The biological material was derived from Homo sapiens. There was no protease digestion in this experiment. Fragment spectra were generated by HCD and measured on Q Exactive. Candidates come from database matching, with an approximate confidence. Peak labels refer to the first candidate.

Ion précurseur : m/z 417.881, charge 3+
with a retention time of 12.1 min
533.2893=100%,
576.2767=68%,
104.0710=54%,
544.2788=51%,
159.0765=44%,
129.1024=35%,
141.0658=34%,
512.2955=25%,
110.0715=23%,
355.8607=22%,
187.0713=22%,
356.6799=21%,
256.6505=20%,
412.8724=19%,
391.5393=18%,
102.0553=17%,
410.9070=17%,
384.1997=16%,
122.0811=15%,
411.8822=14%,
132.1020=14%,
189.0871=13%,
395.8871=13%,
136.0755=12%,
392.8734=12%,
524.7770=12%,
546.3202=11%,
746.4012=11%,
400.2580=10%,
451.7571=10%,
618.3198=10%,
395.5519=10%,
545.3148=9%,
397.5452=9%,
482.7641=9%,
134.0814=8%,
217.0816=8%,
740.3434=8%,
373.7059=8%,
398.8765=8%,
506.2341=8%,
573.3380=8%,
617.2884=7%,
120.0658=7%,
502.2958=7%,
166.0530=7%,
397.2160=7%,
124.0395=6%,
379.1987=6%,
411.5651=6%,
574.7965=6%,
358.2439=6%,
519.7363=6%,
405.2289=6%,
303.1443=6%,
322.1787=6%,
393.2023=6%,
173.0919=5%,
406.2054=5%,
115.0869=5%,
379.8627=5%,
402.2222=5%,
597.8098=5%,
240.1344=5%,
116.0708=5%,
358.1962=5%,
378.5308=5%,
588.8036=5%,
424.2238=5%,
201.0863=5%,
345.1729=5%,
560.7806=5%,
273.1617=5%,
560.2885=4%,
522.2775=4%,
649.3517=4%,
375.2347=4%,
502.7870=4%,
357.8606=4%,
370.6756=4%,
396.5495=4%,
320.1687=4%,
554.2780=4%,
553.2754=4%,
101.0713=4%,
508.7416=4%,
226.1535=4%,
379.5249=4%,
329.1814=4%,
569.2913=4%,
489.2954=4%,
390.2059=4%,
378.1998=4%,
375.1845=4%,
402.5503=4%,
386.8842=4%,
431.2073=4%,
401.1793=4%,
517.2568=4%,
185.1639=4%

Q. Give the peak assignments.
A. y1 = 120.07 | y3 = 375.23 | y4 = 512.30 | y4(2+) = 256.65 | y5 = 649.35 | y6 = 746.40 | y6(2+) = 373.71 | y7(2+) = 451.76 | y8(2+) = 533.29 | y8(3+) = 355.86 | y9(2+) = 597.81 | y9(3+) = 398.88 | b2 = 187.07 | b4 = 506.23 | b6 = 740.34 | b6(2+) = 370.68 | b8(2+) = 517.26 | y1-H2O = 102.06 | y8-NH3(2+) = 524.78 | y9-H2O(2+) = 588.80 | b8-NH3(2+) = 508.74 | a2 = 159.08 | precursor-H2O(3+) = 411.88 | immonium H = 110.07 | immonium Y = 136.08

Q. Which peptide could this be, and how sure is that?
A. GEYRPHHRVT, probability 90%